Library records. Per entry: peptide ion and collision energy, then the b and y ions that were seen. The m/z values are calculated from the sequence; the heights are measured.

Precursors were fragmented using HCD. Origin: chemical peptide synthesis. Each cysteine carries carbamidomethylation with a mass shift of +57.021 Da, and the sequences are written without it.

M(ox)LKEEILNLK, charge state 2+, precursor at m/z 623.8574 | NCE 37
147.113	100	y1
260.197	74	y2
261.127	33	b2
324.157	2	b5++
374.240	70	y3
380.699	2	b6++
389.222	10	b3
437.241	5	b7++
487.324	49	y4
493.798	34	y8++
518.264	20	b4
550.340	10	y9++
600.408	31	y5
647.307	47	b5
729.451	41	y6
760.391	66	b6
858.493	90	y7
873.475	34	b7
986.588	58	y8
1099.672	7	y9

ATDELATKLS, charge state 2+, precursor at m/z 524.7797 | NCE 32
106.050	48	y1
173.092	62	b2
219.134	27	y2
260.160	3	y5++
288.119	31	b3
347.229	46	y3
417.162	45	b4
448.277	55	y4
472.258	81	b9++
489.261	4	y9++
519.314	100	y5
530.246	44	b5
601.283	12	b6
632.398	58	y6
702.330	21	b7
761.440	30	y7
830.425	14	b8
876.467	65	y8
943.509	17	b9
977.515	8	y9

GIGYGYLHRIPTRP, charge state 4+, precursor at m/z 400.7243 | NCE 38
116.071	10	y1
171.113	8	b2
228.134	2	b3
235.640	1	y4++
272.172	3	y2
370.232	5	y6++
373.219	7	y3
438.762	21	y7++
470.272	30	y4
495.304	23	y8++
576.835	13	y9++
583.356	17	y5
605.346	100	y10++

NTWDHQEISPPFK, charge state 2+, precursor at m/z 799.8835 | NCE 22
147.113	8	y1
216.098	11	b2
391.234	8	y3
402.177	4	b3
488.287	100	y4
517.204	12	b4
541.785	16	y9++
575.319	42	y5
599.299	3	y10++
604.770	4	b10++
654.263	15	b5
688.403	14	y6
692.338	66	y11++
726.831	3	b12++
742.862	19	y12++
782.322	18	b6
817.445	15	y7
911.364	15	b7
945.504	19	y8
1024.448	32	b8
1082.563	23	y9
1111.480	56	b9
1197.590	22	y10
1383.669	8	y11
1452.654	7	b12